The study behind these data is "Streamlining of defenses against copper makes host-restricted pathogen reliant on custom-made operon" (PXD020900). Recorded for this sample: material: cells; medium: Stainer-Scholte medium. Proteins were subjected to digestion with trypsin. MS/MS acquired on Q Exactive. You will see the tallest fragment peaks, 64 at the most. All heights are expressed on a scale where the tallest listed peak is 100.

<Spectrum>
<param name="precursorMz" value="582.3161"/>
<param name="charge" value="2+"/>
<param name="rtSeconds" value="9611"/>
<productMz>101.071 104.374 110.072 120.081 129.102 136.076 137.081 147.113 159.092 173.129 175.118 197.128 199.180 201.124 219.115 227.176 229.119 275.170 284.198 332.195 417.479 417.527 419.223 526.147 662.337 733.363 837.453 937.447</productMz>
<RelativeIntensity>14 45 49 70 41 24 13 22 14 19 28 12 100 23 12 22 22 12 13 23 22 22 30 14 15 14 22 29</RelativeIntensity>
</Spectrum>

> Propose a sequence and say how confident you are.
IIGFAGWSGAGK
Estimated probability: 99%

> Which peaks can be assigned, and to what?
199.180 = a2, 120.081 = immonium F, 129.102 = y1-H2O, 419.223 = y5, 937.447 = y10, 332.195 = y4, 227.176 = b2, 147.113 = y1, 662.337 = y7, 733.363 = y8, 159.092 = immonium W, 284.198 = b3, 219.115 = int. FA, 275.170 = y3

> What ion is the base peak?
m/z 199.180 corresponds to a2, i.e. the first 2 residues (II), charge 1+, minus CO.